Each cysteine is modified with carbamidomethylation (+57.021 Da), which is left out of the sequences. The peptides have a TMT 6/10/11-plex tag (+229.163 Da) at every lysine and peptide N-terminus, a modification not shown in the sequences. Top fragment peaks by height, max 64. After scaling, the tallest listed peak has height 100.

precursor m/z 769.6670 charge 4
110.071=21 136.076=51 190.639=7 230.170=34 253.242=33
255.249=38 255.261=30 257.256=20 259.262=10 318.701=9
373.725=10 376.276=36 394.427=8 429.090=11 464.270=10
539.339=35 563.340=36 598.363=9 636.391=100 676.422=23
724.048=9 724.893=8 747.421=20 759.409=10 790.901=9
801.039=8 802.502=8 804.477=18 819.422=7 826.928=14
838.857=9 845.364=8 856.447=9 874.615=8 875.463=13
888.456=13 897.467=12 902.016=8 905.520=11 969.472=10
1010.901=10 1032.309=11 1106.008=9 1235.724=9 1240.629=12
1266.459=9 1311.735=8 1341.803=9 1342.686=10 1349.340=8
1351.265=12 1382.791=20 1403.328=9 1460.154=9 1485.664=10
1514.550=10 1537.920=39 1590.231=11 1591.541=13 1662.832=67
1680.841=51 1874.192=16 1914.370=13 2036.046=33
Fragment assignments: y3 = 636.391, b13-H2O = 1662.832, Y immonium = 136.076, b13 = 1680.841, y1 = 376.276, b3 = 563.340, y2 = 539.339, cleaved tag = 230.170, b16 = 2036.046, b4 = 676.422, H immonium = 110.071, y4-NH3 = 747.421, b5 = 804.477, b14-H2O²⁺ = 888.456, b9 = 1240.629, b14²⁺ = 897.467, b6 = 905.520, b2 = 464.270, y3²⁺ = 318.701
Proposed sequence: YAVIQTYGDTTHTLIEYLQPYK - 99%
Mass error: +0.6 ppm
Intensity explained: 52%
Cleavages seen: 12 of 21
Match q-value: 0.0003
Neutral mass: 3074.639 Da

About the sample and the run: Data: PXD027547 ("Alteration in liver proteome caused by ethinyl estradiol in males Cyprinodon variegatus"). The sample was prepared from Cyprinodon variegatus. Proteolysis: trypsin. MS used: LTQ Orbitrap Elite.